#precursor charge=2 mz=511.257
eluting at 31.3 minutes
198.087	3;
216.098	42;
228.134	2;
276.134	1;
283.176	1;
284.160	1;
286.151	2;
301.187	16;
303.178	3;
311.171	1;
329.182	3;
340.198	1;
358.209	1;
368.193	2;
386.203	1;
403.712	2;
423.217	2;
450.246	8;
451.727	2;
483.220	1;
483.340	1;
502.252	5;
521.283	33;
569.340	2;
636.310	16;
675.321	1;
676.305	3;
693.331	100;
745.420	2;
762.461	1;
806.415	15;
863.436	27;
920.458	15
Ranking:
1. TGGLGDAFQR: 99%
Mods: none
Chemical formula: C43H68N14O15
Calculated mass: 1020.4989 Da
Matched intensity: 97%
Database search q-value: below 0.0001
Species: Chaetomium thermophilum
Precursor neutral mass: 1020.499 Da
Order taken from the database: Q9-R10
What each peak is:
y6	693.331
b3	216.098
y4	521.283
y8	863.436
y5	636.310
a4	301.187
y9	920.458
y7	806.415
y3	450.246
precursor-H2O²⁺	502.252
y2	303.178
b4	329.182
b3-H2O	198.087
y6-NH3	676.305
y7²⁺	403.712
y8-H2O²⁺	423.217
b5-H2O	368.193
int. GGL	228.134
y2-NH3	286.151
y9-H2O²⁺	451.727
a5	358.209
b6-H2O	483.220
int. FQ	276.134
y6-H2O	675.321
b4-H2O	311.171
b5	386.203

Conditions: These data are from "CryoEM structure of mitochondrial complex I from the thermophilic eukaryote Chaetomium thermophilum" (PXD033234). The sample material stems from Thermochaetoides thermophila. Recorded for this sample: material: purified mitochondrial complex I. The proteins were cleaved with trypsin. Spectra from Orbitrap Fusion Lumos, fragmentation method HCD.